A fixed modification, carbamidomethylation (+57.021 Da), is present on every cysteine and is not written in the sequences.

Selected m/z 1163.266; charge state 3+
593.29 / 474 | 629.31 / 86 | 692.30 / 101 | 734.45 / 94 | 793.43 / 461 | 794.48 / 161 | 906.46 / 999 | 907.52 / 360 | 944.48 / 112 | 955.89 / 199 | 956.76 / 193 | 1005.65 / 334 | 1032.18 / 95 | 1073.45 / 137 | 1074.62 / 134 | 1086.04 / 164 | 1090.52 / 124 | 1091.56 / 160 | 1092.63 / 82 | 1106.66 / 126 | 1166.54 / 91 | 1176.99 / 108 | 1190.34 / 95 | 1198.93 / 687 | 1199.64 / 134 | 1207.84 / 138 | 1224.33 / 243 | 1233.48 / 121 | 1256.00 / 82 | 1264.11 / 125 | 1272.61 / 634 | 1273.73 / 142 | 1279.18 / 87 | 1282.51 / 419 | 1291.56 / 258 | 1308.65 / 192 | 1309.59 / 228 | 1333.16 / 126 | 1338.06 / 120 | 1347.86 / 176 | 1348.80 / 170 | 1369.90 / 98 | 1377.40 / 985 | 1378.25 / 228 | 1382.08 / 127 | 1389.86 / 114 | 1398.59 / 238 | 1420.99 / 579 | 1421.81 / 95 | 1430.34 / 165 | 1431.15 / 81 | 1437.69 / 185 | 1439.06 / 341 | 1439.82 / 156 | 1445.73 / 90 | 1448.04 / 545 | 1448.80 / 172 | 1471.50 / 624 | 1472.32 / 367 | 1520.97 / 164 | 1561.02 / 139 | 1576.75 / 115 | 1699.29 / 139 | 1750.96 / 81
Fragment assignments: 593.29: y5 | 629.31: b6-H2O | 692.30: y6 | 734.45: b7 | 793.43: y7 | 794.48: y7 13C | 906.46: y8 | 907.52: y8 13C | 944.48: b9 | 1005.65: y9 | 1073.45: b10-H2O | 1090.52: b19 2+ | 1091.56: b10 | 1092.63: b10 13C | 1106.66: y10 | 1198.93: y21 2+ | 1272.61: y22 2+ | 1282.51: b23-H2O 2+ | 1291.56: b23 2+ | 1308.65: y12 | 1377.40: y24 2+ | 1389.86: b25-H2O 2+ | 1398.59: b25 2+ | 1420.99: y25 2+ | 1437.69: y13 | 1448.04: b26 2+ | 1471.50: y26 2+ | 1576.75: b14 or y28-H2O 2+
Possible sequences:
#1 LFGEVTSPLFPKPYPN(deam)N(deam)FETTTVITVPTGYR (prob. 40%)
#2 LFGEVTSPLFPKPYPN(deam)NFETTTVITVPTGYR isolated at M+1 (prob. 25%)
#3 LFGEVTSPLFPKPYPNN(deam)FETTTVITVPTGYR isolated at M+1 (prob. 25%)
From protein: Complement C1r subcomponent (C1R, P00736)
Protein positions: 25-55
Taxon: Homo sapiens
Observed mass: 3486.776 Da

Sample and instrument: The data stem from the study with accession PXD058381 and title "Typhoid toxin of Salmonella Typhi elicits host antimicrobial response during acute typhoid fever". Sample from Homo sapiens. The sample: material: blood plasma, immunodepleted of 14 abundant proteins. The protease used was trypsin. Which instrument and fragmentation? LTQ Orbitrap Elite and CID. Fragments were measured at unit resolution, so match them within 0.5 m/z.